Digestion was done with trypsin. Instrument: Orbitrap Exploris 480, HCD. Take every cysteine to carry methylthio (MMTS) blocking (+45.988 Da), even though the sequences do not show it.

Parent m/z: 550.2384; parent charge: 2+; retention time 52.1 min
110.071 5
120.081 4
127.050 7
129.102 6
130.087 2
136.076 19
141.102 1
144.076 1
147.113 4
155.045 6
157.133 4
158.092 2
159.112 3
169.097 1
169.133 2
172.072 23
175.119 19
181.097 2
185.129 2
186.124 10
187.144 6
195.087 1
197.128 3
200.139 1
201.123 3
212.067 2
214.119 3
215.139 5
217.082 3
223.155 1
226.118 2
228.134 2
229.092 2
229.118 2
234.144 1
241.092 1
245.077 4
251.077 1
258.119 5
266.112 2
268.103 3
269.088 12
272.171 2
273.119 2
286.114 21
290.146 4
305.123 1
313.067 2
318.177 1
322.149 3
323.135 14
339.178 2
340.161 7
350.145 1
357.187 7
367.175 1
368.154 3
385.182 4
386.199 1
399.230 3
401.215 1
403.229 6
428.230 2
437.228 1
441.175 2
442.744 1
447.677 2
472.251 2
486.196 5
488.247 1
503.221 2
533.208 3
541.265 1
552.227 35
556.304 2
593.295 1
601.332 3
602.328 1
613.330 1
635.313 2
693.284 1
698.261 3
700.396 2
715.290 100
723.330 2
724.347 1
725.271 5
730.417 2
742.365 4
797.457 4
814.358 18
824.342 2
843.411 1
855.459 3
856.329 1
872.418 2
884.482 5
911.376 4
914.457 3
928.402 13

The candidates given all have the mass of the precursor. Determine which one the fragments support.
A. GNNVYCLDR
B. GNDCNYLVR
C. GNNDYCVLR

Final answer: A, GNNVYCLDR.

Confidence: almost certain
Fragment assignments: 136.076: immonium Y; 144.076: a2; 155.045: b2-NH3; 158.092: y1-NH3; 172.072: b2; 175.119: y1; 186.124: int(NV-CO); 201.123: int(LD-CO); 214.119: int(NV); 229.092: int(NN); 229.118: int(LD); 258.119: a3; 268.103: b3-H2O; 269.088: b3-NH3; 273.119: y2-NH3; 286.114: b3; 290.146: y2; 313.067: int(YC); 357.187: a4; 367.175: b4-H2O; 368.154: b4-NH3; 385.182: b4; 403.229: y3; 552.227: y4; 698.261: y5-NH3; 715.290: y5; 814.358: y6; 911.376: y7-NH3; 928.402: y7